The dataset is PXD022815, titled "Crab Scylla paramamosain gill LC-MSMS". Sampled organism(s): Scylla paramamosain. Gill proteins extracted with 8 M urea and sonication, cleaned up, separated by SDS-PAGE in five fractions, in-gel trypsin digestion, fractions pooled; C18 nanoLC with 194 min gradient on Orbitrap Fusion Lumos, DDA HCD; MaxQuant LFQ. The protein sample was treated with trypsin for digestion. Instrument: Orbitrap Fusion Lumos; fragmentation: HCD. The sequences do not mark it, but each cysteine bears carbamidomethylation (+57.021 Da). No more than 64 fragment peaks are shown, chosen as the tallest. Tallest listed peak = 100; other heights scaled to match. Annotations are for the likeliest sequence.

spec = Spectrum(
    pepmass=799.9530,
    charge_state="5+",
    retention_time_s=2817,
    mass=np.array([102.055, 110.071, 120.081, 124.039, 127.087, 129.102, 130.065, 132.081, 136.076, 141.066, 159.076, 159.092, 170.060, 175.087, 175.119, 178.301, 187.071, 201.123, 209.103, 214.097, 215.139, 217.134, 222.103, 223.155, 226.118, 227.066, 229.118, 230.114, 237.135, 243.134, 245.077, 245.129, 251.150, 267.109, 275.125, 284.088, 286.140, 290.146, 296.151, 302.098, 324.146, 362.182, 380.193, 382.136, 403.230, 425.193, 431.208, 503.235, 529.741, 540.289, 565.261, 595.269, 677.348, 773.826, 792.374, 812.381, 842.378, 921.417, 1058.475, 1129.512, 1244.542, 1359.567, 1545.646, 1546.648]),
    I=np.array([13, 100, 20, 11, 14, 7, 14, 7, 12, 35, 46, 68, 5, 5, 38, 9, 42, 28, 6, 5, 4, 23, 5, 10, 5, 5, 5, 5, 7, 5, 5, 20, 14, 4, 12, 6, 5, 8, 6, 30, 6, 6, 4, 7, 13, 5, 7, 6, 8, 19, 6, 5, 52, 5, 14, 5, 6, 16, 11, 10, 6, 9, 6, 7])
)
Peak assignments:
  175.12 y1 +R
  290.15 y2 +D
  403.23 y3 +I
  540.29 y4 +H
  677.35 y5 +H
  792.37 y6 +D
  921.42 y7 +E
  1058.48 y8 +H
  529.74 y8^2+
  1129.51 y9 +A
  565.26 y9^2+
  1244.54 y10 +D
  1359.57 y11 +D
  1545.65 y12 +W
  187.07 b2 +GE
  302.10 b3 +D
  284.09 b3-H2O
  159.08 a2
  201.12 VT internal
  209.10 AH internal
  215.14 LE-CO internal
  217.13 FP-CO internal
  223.16 HL-CO internal
  227.07 ED-H2O internal
  229.12 DI internal
  237.14 HV internal
  243.13 LE internal
  245.08 ED internal
  245.13 FP internal
  251.15 HL internal
  267.11 HE internal
  275.13 HH internal
  286.14 DIG internal
  296.15 WH-CO internal
  324.15 WH internal
  362.18 HLE-H2O internal
  380.19 HLE internal
  382.14 HED internal
  425.19 TWH internal
  431.21 PFW internal
  503.24 DHHI internal
  102.06 imm. E
  110.07 imm. H
  120.08 imm. F
  159.09 imm. W
  1546.65 y12 isotope
Plausible peptides:
  GEDIGM(ox)NTHHVTWHLEFPFWWDDAHEDHHIDR (good, 85%)
Modifications: oxidation on M6
Elemental formula: C180H239N51O53S
Monoisotopic mass: 3994.7295 Da
Explained intensity: 83%
Neutral mass: 3994.729 Da
Peptide ends: one end was not made by the enzyme
Stretches of unproven order: G1-E2, I4-W20